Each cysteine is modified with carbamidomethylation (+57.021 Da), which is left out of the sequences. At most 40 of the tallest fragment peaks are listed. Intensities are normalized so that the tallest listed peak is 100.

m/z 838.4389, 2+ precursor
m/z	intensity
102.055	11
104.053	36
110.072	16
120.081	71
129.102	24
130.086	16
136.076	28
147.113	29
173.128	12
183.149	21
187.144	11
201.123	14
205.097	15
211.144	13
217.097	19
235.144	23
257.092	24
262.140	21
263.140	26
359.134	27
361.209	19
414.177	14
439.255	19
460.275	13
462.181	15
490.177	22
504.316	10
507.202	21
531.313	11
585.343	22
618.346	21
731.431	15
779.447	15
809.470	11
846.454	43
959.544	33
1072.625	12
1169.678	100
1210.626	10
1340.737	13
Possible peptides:
#1 FGMGNPLLDISAVVDK, secure, 99%
Chemical formula: C75H122N18O23S | Calculated monoisotopic mass: 1674.8651 Da | Intensity explained: 71% | Bonds covered: 13 of 15 | From protein: Adenosine kinase (ADK, P55263)
Peak labels:
- y1, 147.113
- y2, 262.140
- y3, 361.209
- y4, 460.275
- y5, 531.313
- y6, 618.346
- y7, 731.431
- y8, 846.454
- y9, 959.544
- y10, 1072.625
- y11, 1169.678
- y11²⁺, 585.343
- y13, 1340.737
- b2, 205.097
- b5, 507.202
- y1-H2O, 129.102
- y1-NH3, 130.086
- b5-NH3, 490.177
- internal-IS-CO, 173.128
- internal-PL-CO, 183.149
- internal-IS, 201.123
- internal-PL, 211.144
- internal-PLLD, 439.255
- Imm-M, 104.053
- Imm-F, 120.081

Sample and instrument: Material from Homo sapiens was analysed. Spectra were acquired by HCD fragmentation.